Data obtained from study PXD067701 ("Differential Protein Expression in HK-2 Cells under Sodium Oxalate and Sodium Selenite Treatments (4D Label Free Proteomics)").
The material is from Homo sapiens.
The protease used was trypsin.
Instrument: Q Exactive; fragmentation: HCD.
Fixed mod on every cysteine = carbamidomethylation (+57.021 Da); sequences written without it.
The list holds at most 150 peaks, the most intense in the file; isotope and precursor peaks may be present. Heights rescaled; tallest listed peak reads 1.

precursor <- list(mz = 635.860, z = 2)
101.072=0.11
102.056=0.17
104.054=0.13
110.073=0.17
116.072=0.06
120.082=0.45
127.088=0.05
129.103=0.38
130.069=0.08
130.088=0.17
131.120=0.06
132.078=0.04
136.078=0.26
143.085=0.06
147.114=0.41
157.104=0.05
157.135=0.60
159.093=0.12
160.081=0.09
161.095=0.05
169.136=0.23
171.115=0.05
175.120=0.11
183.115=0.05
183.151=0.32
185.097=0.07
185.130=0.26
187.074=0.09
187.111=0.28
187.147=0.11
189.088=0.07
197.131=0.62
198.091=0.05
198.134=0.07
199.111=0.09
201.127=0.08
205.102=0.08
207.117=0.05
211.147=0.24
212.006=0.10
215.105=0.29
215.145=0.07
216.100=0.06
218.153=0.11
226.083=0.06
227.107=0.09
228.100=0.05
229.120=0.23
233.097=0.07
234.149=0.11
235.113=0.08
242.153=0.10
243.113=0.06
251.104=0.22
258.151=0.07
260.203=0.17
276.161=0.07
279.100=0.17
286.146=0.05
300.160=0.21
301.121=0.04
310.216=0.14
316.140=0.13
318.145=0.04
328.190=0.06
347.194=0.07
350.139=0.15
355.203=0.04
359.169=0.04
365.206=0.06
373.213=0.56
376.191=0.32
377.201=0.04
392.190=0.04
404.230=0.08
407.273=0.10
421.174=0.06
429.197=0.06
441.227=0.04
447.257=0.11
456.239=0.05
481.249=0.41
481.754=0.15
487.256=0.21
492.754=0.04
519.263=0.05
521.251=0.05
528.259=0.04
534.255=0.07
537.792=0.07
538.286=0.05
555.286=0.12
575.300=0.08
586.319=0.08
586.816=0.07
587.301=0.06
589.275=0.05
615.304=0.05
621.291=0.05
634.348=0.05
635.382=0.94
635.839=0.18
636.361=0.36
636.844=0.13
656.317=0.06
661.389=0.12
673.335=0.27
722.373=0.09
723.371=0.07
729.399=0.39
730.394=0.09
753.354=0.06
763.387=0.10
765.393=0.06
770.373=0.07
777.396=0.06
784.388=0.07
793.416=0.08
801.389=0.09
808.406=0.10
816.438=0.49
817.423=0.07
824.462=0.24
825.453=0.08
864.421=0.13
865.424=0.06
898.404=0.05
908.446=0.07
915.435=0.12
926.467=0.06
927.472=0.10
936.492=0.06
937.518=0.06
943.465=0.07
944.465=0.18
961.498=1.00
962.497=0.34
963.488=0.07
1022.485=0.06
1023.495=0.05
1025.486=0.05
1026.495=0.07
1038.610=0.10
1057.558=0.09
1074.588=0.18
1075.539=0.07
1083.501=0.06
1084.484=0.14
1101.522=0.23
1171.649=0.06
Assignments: 147.114 = y1; 218.153 = y2; 347.194 = y3; 763.387 = y7; 864.421 = y8; 961.498 = y9; 481.249 = y9^2+; 1074.588 = y10; 537.792 = y10^2+; 1171.649 = y11; 586.319 = y11^2+; 197.131 = b2; 310.216 = b3; 407.273 = b4; 129.103 = y1-18; 130.088 = y1-17; 201.127 = y2-17; 943.465 = y9-18; 944.465 = y9-17; 1057.558 = y10-17; 169.136 = a2; 615.304 = PTELSS internal; 102.056 = imm. E; 198.134 = b2 isotope; 481.754 = y9^2+ isotope; 586.816 = y11^2+ isotope; 865.424 = y8 isotope; 962.497 = y9 isotope
Peptide call: VPLPTELSSEAK
Posterior probability: 99%
Modifications: none
Bond coverage: 8 of 11
From protein: MICOS complex subunit MIC27 (APOOL, Q6UXV4)
Species: Homo sapiens
Observed mass: 1269.705 Da